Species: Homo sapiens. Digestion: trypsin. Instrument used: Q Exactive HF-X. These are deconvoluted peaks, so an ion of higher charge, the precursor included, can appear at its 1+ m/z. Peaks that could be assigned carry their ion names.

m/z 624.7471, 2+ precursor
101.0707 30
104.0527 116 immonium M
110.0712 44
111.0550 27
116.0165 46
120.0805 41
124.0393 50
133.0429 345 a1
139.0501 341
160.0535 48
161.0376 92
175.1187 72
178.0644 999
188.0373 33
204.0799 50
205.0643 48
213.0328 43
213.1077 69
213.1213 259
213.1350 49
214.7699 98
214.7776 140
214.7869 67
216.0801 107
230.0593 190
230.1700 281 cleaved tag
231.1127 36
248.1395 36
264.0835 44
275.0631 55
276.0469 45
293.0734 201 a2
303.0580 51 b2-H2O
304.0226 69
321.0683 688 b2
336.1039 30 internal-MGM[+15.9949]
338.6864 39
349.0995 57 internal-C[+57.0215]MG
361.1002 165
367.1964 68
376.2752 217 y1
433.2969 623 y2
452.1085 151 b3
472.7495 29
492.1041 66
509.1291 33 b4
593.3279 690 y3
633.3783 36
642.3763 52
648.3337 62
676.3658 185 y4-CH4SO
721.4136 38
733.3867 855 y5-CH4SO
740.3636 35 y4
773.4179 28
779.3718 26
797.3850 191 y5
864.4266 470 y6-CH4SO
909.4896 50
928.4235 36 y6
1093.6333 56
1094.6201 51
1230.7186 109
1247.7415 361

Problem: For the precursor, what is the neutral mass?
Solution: 1247.480 Da; that is (m/z − 1.00728) times 2.

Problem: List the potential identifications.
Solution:
* C[+57.0215]C[+57.0215]MGM[+15.9949]C[+57.0215]GK[+229.1629], 99%

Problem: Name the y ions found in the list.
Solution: y1, y2, y3, y4, y5 and y6.